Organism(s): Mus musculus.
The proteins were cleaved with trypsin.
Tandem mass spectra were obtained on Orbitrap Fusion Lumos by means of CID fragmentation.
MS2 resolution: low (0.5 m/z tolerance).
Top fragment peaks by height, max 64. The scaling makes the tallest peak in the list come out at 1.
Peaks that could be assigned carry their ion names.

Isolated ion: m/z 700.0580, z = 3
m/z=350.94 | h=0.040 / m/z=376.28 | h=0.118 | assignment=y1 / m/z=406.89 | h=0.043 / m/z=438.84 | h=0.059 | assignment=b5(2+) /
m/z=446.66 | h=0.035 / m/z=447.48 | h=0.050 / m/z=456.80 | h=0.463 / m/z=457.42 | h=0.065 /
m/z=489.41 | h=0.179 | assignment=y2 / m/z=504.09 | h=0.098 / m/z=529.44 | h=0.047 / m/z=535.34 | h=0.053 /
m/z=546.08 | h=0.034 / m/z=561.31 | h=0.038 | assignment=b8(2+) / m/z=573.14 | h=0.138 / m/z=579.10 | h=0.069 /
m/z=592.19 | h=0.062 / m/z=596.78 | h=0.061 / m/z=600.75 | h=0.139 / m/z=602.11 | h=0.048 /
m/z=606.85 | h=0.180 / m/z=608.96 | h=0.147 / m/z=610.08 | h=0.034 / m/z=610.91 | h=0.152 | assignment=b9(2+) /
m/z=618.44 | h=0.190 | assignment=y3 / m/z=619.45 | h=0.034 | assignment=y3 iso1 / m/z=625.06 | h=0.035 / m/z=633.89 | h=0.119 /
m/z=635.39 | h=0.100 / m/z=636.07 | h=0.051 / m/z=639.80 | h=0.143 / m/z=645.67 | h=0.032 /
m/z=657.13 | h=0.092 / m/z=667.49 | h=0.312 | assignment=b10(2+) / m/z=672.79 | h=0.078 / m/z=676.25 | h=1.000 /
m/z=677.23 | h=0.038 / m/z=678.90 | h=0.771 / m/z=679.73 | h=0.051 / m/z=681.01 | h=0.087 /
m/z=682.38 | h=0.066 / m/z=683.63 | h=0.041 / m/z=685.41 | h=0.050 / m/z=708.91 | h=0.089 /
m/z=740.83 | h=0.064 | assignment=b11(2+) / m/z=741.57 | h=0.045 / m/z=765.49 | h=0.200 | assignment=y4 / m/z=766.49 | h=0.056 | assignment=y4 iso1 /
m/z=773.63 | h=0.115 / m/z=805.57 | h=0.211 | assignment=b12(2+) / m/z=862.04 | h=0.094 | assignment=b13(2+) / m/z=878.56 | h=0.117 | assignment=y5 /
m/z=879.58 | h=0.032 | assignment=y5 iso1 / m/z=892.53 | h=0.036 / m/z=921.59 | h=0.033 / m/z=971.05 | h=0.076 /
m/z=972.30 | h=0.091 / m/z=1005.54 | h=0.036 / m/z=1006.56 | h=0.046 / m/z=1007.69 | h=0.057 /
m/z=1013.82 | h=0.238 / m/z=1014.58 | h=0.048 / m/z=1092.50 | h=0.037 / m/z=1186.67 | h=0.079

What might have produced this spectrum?
(tmt)-IRDM(ox)DSGTVLFEIK(tmt) (99%)

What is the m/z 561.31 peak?
The ion b8(2+) gives the peak at m/z 561.31; it corresponds to the first 8 residues (IRDMDSGT), charge 2+.

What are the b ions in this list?
b5, b8, b9, b10, b11, b12 and b13.